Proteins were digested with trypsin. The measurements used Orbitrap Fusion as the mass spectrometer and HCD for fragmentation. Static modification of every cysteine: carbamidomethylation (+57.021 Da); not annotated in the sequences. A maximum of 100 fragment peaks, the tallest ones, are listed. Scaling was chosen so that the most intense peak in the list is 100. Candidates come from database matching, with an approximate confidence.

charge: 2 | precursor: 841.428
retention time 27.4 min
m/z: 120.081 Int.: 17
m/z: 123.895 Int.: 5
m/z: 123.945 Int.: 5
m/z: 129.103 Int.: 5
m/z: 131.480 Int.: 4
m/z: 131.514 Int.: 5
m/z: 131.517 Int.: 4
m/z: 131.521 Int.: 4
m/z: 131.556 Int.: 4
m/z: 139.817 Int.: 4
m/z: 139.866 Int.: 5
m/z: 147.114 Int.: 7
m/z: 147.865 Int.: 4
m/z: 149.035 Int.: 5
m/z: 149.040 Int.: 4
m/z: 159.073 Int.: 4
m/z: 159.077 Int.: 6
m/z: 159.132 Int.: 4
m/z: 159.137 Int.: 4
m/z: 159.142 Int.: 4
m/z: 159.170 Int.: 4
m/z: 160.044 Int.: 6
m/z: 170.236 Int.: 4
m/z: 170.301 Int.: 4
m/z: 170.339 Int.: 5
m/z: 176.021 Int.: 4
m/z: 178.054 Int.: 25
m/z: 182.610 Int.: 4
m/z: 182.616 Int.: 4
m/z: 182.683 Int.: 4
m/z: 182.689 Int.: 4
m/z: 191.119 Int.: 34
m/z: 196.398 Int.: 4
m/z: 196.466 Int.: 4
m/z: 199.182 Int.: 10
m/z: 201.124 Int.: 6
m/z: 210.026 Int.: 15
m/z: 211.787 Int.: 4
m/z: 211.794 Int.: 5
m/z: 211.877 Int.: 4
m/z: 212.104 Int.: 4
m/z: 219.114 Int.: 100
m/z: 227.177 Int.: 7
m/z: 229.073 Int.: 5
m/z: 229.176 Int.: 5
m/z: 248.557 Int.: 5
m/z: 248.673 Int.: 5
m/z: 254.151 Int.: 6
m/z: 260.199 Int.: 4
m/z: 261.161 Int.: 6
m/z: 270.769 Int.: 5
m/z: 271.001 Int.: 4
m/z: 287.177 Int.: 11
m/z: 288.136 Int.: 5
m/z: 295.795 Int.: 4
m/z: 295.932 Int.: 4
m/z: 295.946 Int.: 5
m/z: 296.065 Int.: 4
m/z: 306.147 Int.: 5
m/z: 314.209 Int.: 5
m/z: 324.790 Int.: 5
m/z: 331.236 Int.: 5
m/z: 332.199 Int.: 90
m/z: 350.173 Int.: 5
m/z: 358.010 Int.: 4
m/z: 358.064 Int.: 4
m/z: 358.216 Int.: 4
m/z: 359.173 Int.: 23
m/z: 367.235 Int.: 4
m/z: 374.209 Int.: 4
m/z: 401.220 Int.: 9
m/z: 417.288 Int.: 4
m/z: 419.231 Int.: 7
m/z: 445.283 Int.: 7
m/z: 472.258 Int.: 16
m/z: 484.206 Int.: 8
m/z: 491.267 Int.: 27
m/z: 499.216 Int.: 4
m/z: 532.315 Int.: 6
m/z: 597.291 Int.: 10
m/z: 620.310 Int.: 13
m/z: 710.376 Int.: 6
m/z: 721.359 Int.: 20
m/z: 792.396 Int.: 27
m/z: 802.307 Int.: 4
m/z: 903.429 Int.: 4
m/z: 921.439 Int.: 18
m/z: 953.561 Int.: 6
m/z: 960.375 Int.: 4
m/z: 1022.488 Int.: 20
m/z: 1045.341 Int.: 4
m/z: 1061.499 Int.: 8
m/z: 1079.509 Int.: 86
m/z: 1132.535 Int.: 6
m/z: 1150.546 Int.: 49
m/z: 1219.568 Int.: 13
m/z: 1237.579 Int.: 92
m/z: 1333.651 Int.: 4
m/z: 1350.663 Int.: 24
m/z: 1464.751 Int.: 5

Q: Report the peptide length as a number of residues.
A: Length: 16 residues.

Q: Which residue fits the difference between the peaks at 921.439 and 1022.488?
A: The gap comes to 101.049. The residue that fits is threonine (T), residue mass 101.048.

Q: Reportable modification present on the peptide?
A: No, nothing to report.

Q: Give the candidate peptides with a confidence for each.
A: AFLLSAGTEATECALK
Confidence in the match: 99%

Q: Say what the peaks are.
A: 120.08 imm F | 129.10 y1-H2O | 147.11 y1 | 159.08 int SA | 191.12 a2 | 199.18 int LL-CO | 201.12 int LS | 219.11 b2 | 227.18 int LL | 260.20 y2 | 261.16 int FL | 314.21 y3-NH3 | 331.24 y3 | 332.20 b3 | 417.29 a4 | 445.28 b4 | 491.27 y4 | 532.32 b5 | 620.31 y5 | 721.36 y6 | 792.40 y7 | 903.43 y8-H2O | 921.44 y8 | 1022.49 y9 | 1061.50 y10-H2O | 1079.51 y10 | 1132.54 y11-H2O | 1150.55 y11 | 1219.57 y12-H2O | 1237.58 y12 | 1350.66 y13

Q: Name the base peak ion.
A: m/z 219.114 is assigned as b2, that is, the first 2 residues (AF), charge 1+.